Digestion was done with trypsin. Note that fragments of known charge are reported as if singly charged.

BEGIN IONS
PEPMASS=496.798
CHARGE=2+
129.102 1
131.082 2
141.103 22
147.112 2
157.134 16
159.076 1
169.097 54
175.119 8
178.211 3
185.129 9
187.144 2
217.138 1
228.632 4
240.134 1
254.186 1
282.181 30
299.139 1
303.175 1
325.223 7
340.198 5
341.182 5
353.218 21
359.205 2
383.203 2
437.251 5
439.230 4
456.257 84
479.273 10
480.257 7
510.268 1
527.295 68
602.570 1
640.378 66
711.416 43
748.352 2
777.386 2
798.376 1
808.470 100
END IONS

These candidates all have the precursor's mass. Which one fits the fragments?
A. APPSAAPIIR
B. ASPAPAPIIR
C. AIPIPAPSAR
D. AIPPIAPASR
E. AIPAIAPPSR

Which one? E, AIPAIAPPSR. b and y ions matched in the spectrum: 2 for A, 2 for B, 5 for C, 5 for D and 10 for E.

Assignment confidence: 99%
Interpreted peaks: 808.470 y8; 456.257 y4; 527.295 y5; 640.378 y6; 169.097 internal-PA; 711.416 y7; 282.181 b3; 141.103 internal-PA-CO; 353.218 b4; 157.134 a2; 185.129 b2; 175.119 y1; 325.223 a4; 439.230 y4-NH3; 359.205 y3; 254.186 a3; 510.268 y5-NH3